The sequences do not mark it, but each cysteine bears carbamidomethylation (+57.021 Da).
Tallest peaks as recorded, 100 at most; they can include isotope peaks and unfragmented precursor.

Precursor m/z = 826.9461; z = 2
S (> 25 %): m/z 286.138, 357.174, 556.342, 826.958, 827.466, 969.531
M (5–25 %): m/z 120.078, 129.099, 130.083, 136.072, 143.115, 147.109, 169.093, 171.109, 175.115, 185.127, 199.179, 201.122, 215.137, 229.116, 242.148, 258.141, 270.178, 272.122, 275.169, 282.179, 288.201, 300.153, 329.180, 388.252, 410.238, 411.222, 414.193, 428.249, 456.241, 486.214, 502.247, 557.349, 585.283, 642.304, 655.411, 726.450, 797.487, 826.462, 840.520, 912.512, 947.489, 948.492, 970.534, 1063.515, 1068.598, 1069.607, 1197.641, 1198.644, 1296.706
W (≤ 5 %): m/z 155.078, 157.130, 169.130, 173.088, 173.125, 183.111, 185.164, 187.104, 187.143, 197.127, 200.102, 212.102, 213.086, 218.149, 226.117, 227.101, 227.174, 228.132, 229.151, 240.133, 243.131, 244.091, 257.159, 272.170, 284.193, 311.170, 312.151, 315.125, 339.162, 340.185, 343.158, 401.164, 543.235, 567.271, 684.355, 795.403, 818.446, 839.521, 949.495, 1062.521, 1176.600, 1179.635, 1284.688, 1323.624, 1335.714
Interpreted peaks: 147.109 y1 +K; 275.169 y2 +Q; 388.252 y3 +L; 556.342 y5 +PA; 655.411 y6 +V; 726.450 y7 +A; 797.487 y8 +A; 912.512 y9 +D; 969.531 y10 +G; 1068.598 y11 +V; 1197.641 y12 +E; 1296.706 y13 +V; 286.138 b3 +GDL; 357.174 b4 +A; 456.241 b5 +V; 585.283 b6 +E; 684.355 b7 +V; 130.083 y1-NH3; 257.159 y2-H2O; 1179.635 y12-H2O; 339.162 b4-H2O; 567.271 b6-H2O; 258.141 a3; 329.180 a4; 428.249 a5; 185.127 internal LA; 197.127 internal VP; 201.122 internal DL-CO; 229.116 internal DL; 242.148 internal LQ; 244.091 internal GDA; 272.122 internal VGD; 282.179 internal PAL; 284.193 internal LAV; 300.153 internal DLA; 315.125 internal GDAA; 343.158 internal VGDA; 401.164 internal EVGD; 410.238 internal PALQ; 557.349 y5 iso1; 970.534 y10 iso1; 1069.607 y11 iso1; 1198.644 y12 iso1
Hits:
#1 GDLAVEVGDAAVPALQK: 99%
Molecular formula: C72H121N19O25
Mass error: -0.3 ppm
Matched intensity: 57%
Precursor neutral mass: 1651.878 Da

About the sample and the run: The sample was digested using trypsin. Fragmentation was carried out by HCD, with Q Exactive Plus as the instrument.